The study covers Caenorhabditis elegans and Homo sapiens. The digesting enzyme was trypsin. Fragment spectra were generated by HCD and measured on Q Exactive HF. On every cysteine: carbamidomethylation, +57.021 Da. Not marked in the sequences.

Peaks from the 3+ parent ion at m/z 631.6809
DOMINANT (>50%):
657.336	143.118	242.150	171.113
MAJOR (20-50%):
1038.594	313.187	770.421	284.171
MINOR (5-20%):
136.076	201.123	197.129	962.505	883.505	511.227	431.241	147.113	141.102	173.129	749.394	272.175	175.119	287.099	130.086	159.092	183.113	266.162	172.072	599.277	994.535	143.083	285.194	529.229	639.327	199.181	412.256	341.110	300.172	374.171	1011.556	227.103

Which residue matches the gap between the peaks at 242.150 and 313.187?
The difference is 71.037, which corresponds to alanine (A), residue mass 71.037.

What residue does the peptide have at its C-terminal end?
K, lysine.

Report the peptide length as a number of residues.
18 amino acid residues.

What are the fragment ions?
147.113 (y(1) +K), 284.171 (y(2) +H), 431.241 (y(3) +F), 657.336 (y(5) +PE), 770.421 (y(6) +I), 883.505 (y(7) +I), 1011.556 (y(8) +Q), 171.113 (b(2) +AV), 242.150 (b(3) +A), 313.187 (b(4) +A), 412.256 (b(5) +V), 130.086 (y(1)-NH3), 266.162 (y(2)-H2O), 639.327 (y(5)-H2O), 994.535 (y(8)-NH3), 143.118 (a(2)), 285.194 (a(4)), 143.083 (AA internal), 172.072 (NG internal), 227.103 (PE internal), 287.099 (NGD internal), 374.171 (PEF internal), 511.227 (PEFH internal)

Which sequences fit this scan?
AVAAVANGDLQIIPEFHK
Estimated confidence: very strong